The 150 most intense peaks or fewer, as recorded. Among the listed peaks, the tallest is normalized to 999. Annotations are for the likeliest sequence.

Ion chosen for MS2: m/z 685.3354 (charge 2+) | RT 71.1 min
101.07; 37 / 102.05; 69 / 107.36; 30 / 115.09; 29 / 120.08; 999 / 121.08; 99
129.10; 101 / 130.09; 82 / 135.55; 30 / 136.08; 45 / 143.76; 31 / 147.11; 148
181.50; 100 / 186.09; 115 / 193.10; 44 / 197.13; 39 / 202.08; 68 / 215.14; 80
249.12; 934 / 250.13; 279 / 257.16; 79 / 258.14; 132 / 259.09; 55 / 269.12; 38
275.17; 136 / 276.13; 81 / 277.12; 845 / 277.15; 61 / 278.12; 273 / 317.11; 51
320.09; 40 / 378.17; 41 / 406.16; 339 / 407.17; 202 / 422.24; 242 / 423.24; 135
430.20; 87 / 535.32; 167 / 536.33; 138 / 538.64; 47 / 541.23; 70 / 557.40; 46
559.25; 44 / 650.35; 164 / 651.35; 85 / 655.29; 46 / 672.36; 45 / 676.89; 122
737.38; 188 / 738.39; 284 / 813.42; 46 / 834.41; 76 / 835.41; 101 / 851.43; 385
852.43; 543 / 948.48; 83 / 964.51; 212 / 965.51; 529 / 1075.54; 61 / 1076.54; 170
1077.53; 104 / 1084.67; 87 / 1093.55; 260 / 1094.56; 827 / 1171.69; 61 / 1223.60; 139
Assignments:
120.08: immonium F
249.12: a2
277.12: b2
851.43: y7
406.16: b3
250.13: a2 isotope
278.12: b2 isotope
1093.55: y9
422.24: y3
964.51: y8
407.17: b3 isotope
737.38: y6
1076.54: y9-NH3
535.32: y4
650.35: y5
147.11: y1
275.17: y2
423.24: y3 isotope
258.14: y2-NH3
129.10: y1-H2O
121.08: immonium F isotope
430.20: int LNSD
651.35: y5 isotope
130.09: y1-NH3
276.13: int FQ
257.16: y2-H2O
834.41: y7-NH3
102.05: immonium E
202.08: int NS
1075.54: y9-H2O
259.09: int EE
317.11: int NSD
378.17: a3
101.07: immonium Q
Matches:
1. FEELNSDLFQK, 99%
Modifications: none | Chemical formula: C62H92N14O21 | Calculated mass: 1368.6561 Da | Precursor mass error: +0.1 ppm | Intensity explained: 64% | Cleavages seen: 9 of 10 | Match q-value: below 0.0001 | Protein: Chaperonin protein BiP (TGME49_311720, A0A125YJG5) | Order not fixed by the main ion series: F1-E2

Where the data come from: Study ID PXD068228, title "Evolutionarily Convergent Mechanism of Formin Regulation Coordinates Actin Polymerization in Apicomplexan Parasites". The sample is from Toxoplasma gondii ME49. The digestion used trypsin. Measured on Orbitrap Eclipse.